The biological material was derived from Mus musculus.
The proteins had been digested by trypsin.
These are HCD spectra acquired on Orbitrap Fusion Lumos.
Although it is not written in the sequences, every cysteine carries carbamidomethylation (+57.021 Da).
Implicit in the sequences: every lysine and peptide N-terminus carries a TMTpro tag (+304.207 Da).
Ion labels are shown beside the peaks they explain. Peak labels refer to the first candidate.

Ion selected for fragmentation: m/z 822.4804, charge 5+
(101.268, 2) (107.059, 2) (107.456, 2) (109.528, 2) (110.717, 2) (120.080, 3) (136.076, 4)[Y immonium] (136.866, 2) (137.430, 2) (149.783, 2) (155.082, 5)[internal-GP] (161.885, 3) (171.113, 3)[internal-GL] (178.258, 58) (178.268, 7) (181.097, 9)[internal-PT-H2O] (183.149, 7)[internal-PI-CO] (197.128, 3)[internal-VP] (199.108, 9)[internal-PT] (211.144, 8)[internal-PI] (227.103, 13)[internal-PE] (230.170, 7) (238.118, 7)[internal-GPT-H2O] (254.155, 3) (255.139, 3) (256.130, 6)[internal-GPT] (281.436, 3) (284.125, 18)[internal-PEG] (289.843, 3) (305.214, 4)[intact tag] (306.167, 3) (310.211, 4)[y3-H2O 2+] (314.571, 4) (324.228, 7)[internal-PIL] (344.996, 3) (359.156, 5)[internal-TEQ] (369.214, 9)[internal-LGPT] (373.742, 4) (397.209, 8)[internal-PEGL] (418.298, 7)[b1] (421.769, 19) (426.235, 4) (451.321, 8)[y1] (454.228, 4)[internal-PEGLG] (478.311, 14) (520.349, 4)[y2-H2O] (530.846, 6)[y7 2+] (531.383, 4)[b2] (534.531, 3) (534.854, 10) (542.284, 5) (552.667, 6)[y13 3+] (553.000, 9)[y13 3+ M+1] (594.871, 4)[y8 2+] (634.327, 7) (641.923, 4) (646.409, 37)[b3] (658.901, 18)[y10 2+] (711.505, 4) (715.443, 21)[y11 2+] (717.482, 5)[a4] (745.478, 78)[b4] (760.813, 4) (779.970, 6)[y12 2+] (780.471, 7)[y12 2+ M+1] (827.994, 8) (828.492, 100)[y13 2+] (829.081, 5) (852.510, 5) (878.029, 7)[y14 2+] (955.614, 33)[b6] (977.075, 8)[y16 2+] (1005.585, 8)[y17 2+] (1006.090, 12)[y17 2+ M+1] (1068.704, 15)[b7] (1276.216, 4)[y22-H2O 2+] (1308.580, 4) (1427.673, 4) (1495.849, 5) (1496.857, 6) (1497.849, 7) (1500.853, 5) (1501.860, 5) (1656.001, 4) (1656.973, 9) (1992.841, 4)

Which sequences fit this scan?
  LLDVPILLTEQYPEGLGPTVPELGAQGIRPVSK | 99%

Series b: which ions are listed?
b1, b2, b3, b4, b6 and b7.

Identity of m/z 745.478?
Identity of m/z 745.478: b4 - the first 4 residues (LLDV), charge 1+.